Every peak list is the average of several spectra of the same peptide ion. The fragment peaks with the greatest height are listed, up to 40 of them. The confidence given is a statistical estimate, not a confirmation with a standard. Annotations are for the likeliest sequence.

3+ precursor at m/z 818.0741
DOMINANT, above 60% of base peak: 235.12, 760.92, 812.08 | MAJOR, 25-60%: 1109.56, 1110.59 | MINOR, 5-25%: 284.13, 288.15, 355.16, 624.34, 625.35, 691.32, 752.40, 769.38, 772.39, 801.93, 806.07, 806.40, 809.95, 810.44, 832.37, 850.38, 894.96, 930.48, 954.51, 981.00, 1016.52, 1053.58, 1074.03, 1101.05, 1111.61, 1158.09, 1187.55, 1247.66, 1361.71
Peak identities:
mz,ion
625.35,y(6)
954.51,y(9)
1053.58,y(10)
1247.66,y(12)
624.34,y(12)²⁺
1361.71,y(13)
752.40,y(15)²⁺
801.93,y(16)²⁺
894.96,y(18)²⁺
930.48,y(19)²⁺
981.00,y(20)²⁺
1016.52,y(21)²⁺
1074.03,y(22)²⁺
1109.56,y(23)²⁺
1158.09,y(24)²⁺
772.39,y(24)³⁺
235.12,b(2)
850.38,b(9)
1101.05,y(23)-NH3²⁺
288.15,b(3)-H2O
832.37,b(9)-H2O
1187.55,b(13)-H2O
691.32,b(15)-H2O²⁺
812.08,prec-H2O³⁺
284.13,int(PAD)
355.16,int(PADA)
Best hit: HPADATAADVAANHGVSLEGHAGRK
ID confidence: 0.99
Intensity explained: 70%
Bonds covered: 14 of 24
From protein: Low molecular weight protein-tyrosine-phosphatase Etp (etp, P0ACZ2)
Protein positions: 47-71

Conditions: The analysed material came from Escherichia coli. The spectra were recorded with HCD fragmentation.